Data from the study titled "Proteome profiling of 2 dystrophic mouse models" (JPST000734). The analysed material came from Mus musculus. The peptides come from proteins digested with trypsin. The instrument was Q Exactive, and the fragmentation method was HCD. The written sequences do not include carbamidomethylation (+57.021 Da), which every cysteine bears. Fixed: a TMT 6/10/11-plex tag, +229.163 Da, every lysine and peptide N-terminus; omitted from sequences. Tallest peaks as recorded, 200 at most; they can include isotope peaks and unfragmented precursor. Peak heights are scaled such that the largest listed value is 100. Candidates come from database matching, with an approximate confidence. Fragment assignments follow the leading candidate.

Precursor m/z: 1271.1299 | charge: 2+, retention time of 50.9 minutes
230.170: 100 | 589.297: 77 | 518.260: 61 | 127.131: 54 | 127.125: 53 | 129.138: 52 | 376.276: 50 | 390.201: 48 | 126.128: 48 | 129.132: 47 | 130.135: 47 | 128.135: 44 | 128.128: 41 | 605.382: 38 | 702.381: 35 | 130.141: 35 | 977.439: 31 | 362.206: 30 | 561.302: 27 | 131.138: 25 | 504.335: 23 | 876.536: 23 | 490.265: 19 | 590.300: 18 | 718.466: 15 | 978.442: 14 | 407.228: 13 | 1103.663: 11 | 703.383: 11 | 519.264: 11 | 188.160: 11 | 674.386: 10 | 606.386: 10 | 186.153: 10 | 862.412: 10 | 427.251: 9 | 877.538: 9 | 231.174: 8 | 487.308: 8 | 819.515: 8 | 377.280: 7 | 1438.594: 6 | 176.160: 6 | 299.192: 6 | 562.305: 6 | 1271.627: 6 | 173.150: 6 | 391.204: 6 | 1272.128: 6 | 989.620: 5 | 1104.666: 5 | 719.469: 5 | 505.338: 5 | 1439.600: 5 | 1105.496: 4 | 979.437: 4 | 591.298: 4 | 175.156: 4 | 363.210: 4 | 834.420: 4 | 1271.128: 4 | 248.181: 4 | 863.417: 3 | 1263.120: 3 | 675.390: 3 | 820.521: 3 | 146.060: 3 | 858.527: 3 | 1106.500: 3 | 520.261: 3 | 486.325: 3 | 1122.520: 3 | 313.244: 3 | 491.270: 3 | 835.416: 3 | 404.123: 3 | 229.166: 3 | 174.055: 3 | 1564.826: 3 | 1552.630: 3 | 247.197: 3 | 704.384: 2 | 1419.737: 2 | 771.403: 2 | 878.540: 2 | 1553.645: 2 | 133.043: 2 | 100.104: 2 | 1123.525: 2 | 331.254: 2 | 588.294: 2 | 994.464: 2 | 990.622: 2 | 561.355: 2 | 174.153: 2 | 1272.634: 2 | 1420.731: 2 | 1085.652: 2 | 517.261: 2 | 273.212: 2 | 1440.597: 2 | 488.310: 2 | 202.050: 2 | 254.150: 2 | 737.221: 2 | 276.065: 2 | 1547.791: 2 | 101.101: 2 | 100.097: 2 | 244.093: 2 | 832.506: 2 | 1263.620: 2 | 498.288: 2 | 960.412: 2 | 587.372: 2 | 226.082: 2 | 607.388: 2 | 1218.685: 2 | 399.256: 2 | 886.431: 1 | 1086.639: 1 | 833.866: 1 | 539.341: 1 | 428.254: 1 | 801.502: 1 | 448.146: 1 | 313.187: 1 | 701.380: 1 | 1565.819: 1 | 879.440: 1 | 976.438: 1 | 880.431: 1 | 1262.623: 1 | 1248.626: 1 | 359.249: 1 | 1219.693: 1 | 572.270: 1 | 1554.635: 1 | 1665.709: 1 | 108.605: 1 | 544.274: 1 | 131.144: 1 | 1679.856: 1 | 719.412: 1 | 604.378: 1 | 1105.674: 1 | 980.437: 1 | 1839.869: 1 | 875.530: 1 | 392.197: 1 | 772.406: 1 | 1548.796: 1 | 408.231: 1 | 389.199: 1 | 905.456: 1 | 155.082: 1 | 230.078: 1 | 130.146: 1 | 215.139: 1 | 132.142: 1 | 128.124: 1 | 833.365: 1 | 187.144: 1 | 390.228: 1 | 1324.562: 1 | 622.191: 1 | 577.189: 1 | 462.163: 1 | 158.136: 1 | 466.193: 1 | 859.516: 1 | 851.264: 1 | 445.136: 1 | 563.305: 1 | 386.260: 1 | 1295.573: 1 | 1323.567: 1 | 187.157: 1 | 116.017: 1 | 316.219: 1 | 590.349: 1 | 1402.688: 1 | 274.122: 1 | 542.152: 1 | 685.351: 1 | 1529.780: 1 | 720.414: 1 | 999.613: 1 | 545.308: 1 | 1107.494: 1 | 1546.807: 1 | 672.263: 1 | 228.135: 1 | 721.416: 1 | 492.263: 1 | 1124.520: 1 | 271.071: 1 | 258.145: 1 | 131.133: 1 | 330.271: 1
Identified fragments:
  376.276 y1
  504.335 y2
  605.382 y3
  718.466 y4
  819.515 y5
  876.536 y6
  989.620 y7
  1103.663 y8
  1218.685 y9
  1564.826 y11
  1679.856 y12
  1839.869 y13
  390.201 b1
  518.260 b2
  589.297 b3
  702.381 b4
  862.412 b5
  977.439 b6
  1105.496 b7
  1323.567 b8
  1438.594 b9
  1552.630 b10
  1665.709 b11
  359.249 y1-NH3
  486.325 y2-H2O
  487.308 y2-NH3
  587.372 y3-H2O
  801.502 y5-H2O
  858.527 y6-H2O
  859.516 y6-NH3
  1085.652 y8-H2O
  1086.639 y8-NH3
  1419.737 y10-NH3
  1546.807 y11-H2O
  1547.791 y11-NH3
  572.270 b3-NH3
  685.351 b4-NH3
  960.412 b6-NH3
  362.206 a1
  490.265 a2
  561.302 a3
  674.386 a4
  834.420 a5
  1295.573 a8
  1262.623 parent-NH3²⁺
  1271.128 parent²⁺
  187.144 int TL-CO
  215.139 int TL
  228.135 int NL
  230.078 int DN
  244.093 int DQ
  274.122 int IC
  276.065 int CD
  313.187 int QAI
  404.123 int CDQ
  448.146 int W[Dioxidation]DN
  462.163 int DQW[Dioxidation]
  577.189 int DQW[Dioxidation]D
  622.191 int CDQW[Dioxidation]
  133.043 imm C(cam)
  230.170 tag ion
  126.128 reporter ion
  127.125 reporter ion
  127.131 reporter ion
  128.124 reporter ion
  128.128 reporter ion
  128.135 reporter ion
  129.132 reporter ion
  129.138 reporter ion
  130.135 reporter ion
  130.141 reporter ion
  130.146 reporter ion
  131.133 reporter ion
  131.138 reporter ion
  131.144 reporter ion
  132.142 reporter ion iso1
  231.174 tag ion iso1
  363.210 a1 iso1
  377.280 y1 iso1
  391.204 b1 iso1
  488.310 y2-NH3 iso1
  491.270 a2 iso1
  505.338 y2 iso1
  519.264 b2 iso1
  562.305 a3 iso1
  563.305 a3 iso2
  590.300 b3 iso1
  591.298 b3 iso2
  606.386 y3 iso1
  607.388 y3 iso2
  675.390 a4 iso1
  703.383 b4 iso1
  704.384 b4 iso2
  719.469 y4 iso1
  820.521 y5 iso1
  835.416 a5 iso1
  863.417 b5 iso1
  877.538 y6 iso1
  878.540 y6 iso2
  978.442 b6 iso1
  979.437 b6 iso2
  980.437 b6 iso3
  990.622 y7 iso1
  1104.666 y8 iso1
  1105.674 y8 iso2
  1106.500 b7 iso1
  1107.494 b7 iso2
  1219.693 y9 iso1
  1263.120 parent-NH3²⁺ iso1
  1263.620 parent-NH3²⁺ iso2
  1271.627 parent²⁺ iso1
  1272.128 parent²⁺ iso2
  1272.634 parent²⁺ iso3
  1324.562 b8 iso1
  1420.731 y10-NH3 iso1
  1439.600 b9 iso1
  1440.597 b9 iso2
  1548.796 y11-NH3 iso1
  1553.645 b10 iso1
  1565.819 y11 iso1
Top hit: CQAICDQW[Dioxidation]DNLGTLTQK
Conf.: strong
Mods: dioxidation on W8
Calculated mass: 2540.2405 Da
Matched intensity: 89%
Backbone bonds with an ion: 16 of 16
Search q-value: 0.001
Protein: Alpha-actinin-3 (Actn3, O88990)
Protein positions: 489-505
Observed mass: 2540.245 Da
Order not fixed by the main ion series: none